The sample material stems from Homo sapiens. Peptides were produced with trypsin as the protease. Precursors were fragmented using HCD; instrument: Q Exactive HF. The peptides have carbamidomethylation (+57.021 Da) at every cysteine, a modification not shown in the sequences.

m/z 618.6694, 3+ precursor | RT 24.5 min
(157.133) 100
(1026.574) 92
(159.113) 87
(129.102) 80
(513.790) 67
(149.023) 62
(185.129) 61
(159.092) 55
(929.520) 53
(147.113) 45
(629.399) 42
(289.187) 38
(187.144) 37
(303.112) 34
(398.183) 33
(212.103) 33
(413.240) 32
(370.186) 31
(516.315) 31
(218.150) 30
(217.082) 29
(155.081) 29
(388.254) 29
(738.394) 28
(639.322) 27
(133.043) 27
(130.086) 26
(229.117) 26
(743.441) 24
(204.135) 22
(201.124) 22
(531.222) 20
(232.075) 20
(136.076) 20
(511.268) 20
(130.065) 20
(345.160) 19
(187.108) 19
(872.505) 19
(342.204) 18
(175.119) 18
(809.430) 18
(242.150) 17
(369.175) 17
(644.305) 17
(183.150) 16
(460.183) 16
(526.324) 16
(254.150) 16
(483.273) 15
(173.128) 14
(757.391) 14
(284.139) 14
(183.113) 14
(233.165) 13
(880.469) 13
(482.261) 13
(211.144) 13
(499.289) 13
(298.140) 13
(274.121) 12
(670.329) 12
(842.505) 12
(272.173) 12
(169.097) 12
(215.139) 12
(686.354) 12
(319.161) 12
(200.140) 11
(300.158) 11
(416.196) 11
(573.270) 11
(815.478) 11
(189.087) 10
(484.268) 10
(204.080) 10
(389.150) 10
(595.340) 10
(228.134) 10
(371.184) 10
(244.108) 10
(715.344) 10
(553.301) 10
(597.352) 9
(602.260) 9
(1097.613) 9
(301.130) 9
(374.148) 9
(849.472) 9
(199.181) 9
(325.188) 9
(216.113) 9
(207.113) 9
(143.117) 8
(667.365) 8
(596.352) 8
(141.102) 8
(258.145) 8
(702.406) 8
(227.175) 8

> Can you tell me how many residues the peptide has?
18 residues long.

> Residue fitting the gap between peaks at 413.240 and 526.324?
Observed difference: 113.084. Matching residue: leucine or isoleucine (L/I). Residue mass: 113.084.

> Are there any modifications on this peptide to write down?
The answer is no.

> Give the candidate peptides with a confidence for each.
* ALLDLCAAPGGWLQVAAK (confidence 0.99)

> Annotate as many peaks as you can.
y1-H2O+ (129.102) | y1-NH3+ (130.086) | imm(C(cam)) (133.043) | y1+ (147.113) | a2+ (157.133) | imm(W) (159.092) | b2+ (185.129) | y2-H2O+ (200.140) | y2-NH3+ (201.124) | internal PGG (212.103) | y2+ (218.150) | internal VAA (242.150) | y3+ (289.187) | internal GGW (301.130) | internal CAA (303.112) | internal LLD (342.204) | internal LCA (345.160) | y4+ (388.254) | internal DLC (389.150) | internal PGGW (398.183) | b4+ (413.240) | internal LCAA (416.196) | internal DLCA (460.183) | y5-NH3+ (499.289) | internal PGGWL (511.268) | y10++ (513.790) | y5+ (516.315) | b5+ (526.324) | y6+ (629.399) | internal PGGWLQ (639.322) | b6+ (686.354) | b7+ (757.391) | y7+ (815.478) | y8+ (872.505) | y9+ (929.520) | y10+ (1026.574) | y11+ (1097.613)